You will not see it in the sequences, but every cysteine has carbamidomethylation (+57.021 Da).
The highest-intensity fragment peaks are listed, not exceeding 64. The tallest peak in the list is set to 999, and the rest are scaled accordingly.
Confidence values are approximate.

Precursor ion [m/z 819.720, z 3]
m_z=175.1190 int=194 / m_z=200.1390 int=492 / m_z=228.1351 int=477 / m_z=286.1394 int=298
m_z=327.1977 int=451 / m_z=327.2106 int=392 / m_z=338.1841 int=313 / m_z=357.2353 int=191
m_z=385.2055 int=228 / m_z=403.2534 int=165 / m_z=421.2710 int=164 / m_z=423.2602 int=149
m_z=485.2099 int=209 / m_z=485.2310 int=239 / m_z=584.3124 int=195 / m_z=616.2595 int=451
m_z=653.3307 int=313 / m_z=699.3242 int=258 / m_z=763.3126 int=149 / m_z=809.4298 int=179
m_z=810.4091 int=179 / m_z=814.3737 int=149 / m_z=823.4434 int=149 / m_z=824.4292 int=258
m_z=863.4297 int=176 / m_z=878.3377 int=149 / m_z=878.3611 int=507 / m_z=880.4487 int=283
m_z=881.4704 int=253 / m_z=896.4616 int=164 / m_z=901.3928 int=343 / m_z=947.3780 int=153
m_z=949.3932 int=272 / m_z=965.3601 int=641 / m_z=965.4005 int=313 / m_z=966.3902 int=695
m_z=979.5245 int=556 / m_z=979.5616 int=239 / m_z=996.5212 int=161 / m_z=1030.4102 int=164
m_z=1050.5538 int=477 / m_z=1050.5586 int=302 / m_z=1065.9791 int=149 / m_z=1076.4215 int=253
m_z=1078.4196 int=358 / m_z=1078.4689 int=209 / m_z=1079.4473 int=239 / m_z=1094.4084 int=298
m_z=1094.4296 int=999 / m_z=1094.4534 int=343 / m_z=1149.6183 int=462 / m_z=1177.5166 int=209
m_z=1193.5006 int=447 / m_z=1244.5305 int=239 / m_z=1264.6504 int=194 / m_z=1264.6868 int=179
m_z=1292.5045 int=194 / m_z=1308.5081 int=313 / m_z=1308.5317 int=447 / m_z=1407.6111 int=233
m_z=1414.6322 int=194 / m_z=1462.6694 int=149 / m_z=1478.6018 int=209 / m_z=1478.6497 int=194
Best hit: NLVGAEGPAAVAVDVESDFMM(ox)YR
ID confidence: 75%
Other contenders: NLVGAEGPAAVAVDVESDFM(ox)MYR, 25%
These differ only in where the modification sits.
Neutral mass: 2456.138 Da
Assignments, taking the likeliest candidate: 1094.4296 [y8], 979.5245 [b11], 878.3611 [y6], 200.1390 [a2], 228.1351 [b2], 1149.6183 [b13], 327.1977 [b3], 616.2595 [y4], 1193.5006 [y9], 1308.5317 [y10], 901.3928 [y7-64], 338.1841 [y2], 965.4005 [y7], 1050.5586 [b12], 286.1394 [internal AVD], 880.4487 [b10], 1076.4215 [y8-18], 1244.5305 [y10-64], 1407.6111 [y11], 485.2099 [y3], 584.3124 [b6], 1414.6322 [y12-64], 175.1190 [y1], 1264.6504 [b14], 1478.6497 [y12], 809.4298 [b9], 863.4297 [b10-17], 947.3780 [y7-18], 763.3126 [y5], 1065.9791 [y20^2]

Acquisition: Species of origin: Fasciola hepatica. Sample details: material: extracellular vesicles from excretory-secretory products; time: adult stage, 5 h culture; extract: gravity flow dialysis isolation. The peptides come from proteins digested with trypsin.